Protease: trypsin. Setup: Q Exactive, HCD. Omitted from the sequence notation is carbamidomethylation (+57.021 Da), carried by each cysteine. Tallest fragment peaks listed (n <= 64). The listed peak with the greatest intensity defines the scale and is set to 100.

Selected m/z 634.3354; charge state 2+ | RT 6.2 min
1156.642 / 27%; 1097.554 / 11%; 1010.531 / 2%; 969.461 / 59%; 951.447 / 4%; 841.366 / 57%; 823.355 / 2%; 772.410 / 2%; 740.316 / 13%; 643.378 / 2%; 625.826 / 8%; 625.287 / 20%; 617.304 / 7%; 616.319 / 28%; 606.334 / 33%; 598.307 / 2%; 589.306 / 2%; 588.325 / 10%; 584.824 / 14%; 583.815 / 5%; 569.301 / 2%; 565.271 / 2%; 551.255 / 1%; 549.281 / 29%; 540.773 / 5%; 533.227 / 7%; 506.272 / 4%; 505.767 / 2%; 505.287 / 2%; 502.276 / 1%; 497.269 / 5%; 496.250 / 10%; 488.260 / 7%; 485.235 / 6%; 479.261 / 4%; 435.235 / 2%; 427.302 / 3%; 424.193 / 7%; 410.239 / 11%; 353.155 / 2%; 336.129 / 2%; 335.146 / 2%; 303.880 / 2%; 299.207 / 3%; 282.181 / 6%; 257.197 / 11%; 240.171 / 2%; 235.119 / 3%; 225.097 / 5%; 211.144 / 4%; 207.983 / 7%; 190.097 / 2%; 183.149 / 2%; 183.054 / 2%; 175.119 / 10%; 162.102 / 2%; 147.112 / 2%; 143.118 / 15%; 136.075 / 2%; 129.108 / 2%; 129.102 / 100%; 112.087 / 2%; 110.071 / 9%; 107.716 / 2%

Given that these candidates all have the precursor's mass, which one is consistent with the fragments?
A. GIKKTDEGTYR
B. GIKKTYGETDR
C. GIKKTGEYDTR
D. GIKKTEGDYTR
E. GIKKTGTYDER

A
b and y ions matched in the spectrum: 12 for A, 9 for B, 9 for C, 9 for D and 9 for E.

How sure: confident
Fragment matches: y1 175.119, y4 496.250, y5 625.287, y6 740.316, y7 841.366, y8 969.461, y8(2+) 485.235, y9 1097.554, y9(2+) 549.281, b3 299.207, b4 427.302, b6 643.378, y7-H2O 823.355, y8-H2O 951.447, y9-NH3(2+) 540.773, b3-NH3 282.181, a2 143.118, p-NH3(2+) 625.826, internal KK 257.197, imm. R-NH3 112.087, imm. Y 136.075